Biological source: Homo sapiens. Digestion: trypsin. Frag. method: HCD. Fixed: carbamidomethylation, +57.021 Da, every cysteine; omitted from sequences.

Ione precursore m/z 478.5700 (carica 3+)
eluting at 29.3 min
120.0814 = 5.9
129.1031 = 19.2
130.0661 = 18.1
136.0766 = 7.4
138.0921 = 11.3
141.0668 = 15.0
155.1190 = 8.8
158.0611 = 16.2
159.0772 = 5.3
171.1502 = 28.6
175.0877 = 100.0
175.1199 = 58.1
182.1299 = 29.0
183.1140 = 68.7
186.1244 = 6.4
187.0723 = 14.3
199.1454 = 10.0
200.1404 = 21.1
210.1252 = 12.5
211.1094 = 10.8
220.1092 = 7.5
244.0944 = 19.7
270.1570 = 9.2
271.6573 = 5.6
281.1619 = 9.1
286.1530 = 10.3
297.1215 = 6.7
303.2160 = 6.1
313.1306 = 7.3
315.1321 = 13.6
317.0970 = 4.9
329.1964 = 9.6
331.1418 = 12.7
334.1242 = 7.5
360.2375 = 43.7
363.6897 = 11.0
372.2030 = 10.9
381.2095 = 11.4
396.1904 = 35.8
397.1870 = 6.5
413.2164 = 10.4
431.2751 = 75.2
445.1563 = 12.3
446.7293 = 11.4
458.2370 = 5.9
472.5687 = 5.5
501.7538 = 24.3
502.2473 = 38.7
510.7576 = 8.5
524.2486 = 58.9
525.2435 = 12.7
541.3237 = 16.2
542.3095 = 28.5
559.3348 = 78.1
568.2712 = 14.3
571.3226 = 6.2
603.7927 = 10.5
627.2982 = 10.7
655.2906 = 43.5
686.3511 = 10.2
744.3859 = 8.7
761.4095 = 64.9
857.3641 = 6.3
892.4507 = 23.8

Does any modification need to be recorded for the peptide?
Yes. Modification(s): oxidation on W7.

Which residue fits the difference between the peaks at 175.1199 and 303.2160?
They sit 128.0961 apart, and that matches lysine (K) (residue mass 128.0950).

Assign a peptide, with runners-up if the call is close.
1. QVADQMW[+15.9949]QAGKR: good, 90%

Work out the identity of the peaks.
int. AD-CO (159.0772) | y1 (175.1199) | int. GK (186.1244) | int. AD (187.0723) | a2 (200.1404) | b2-H2O (210.1252) | b2-NH3 (211.1094) | int. DQ (244.0944) | y5-NH3^2 (271.6573) | b3-H2O (281.1619) | y2 (303.2160) | int. ADQ (315.1321) | int. W[+15.9949]Q (331.1418) | int. MW[+15.9949] (334.1242) | y3 (360.2375) | y6^2 (381.2095) | b4-H2O (396.1904) | y4 (431.2751) | y7^2 (446.7293) | p-H2O^3 (472.5687) | y8-NH3^2 (502.2473) | y8^2 (510.7576) | b5-H2O (524.2486) | y5-NH3 (542.3095) | y5 (559.3348) | y9^2 (568.2712) | y10^2 (603.7927) | b6-H2O (655.2906) | y6-NH3 (744.3859) | y6 (761.4095) | b7-H2O (857.3641) | y7 (892.4507)

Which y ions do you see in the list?
y1, y2, y3, y4, y5, y6, y7, y8, y9 and y10.

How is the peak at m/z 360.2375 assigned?
That peak, m/z 360.2375, is y3: the last 3 residues (GKR), charge 1+.